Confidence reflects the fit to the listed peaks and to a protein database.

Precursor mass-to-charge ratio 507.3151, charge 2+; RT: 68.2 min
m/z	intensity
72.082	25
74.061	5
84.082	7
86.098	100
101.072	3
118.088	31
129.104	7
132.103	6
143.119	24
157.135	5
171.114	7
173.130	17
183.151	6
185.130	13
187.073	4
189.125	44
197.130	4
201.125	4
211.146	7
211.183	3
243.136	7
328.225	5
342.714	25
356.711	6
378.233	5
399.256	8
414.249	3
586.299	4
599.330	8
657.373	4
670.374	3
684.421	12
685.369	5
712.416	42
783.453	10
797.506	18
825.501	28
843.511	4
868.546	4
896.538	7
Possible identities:
1. GISRQGIIAV, 99%
Modifications: none | Elemental formula: C44H80N14O13 | Monoisotopic mass: 1012.6029 Da | Precursor error: +12.5 ppm | Bonds covered: 6 of 9 | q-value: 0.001 | From protein: ATP-dependent RNA helicase DHX33 (DHX33, Q9H6R0) | Organism: Homo sapiens | Neutral mass: 1012.616 Da
Annotated peaks: [(86.098, "L/I immonium"), (189.125, "y2"), (712.416, "b7"), (118.088, "y1"), (825.501, "b8"), (72.082, "V immonium"), (143.119, "a2"), (797.506, "a8"), (173.130, "int IS-28"), (185.130, "int IA"), (684.421, "a7"), (599.330, "b6"), (896.538, "b9"), (171.114, "b2"), (356.711, "b7^2"), (157.135, "int IA-28"), (201.125, "int IS"), (843.511, "y8"), (868.546, "a9"), (101.072, "Q immonium"), (414.249, "b4")]

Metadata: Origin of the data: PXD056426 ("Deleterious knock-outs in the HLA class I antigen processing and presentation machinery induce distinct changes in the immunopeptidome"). Biological source: Homo sapiens. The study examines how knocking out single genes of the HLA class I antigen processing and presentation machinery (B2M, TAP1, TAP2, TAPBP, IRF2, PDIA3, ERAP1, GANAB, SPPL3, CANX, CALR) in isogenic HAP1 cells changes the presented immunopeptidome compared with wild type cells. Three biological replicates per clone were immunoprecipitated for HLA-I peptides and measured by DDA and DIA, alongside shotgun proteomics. Digestion enzyme: none used. Acquisition: HCD on Q Exactive HF.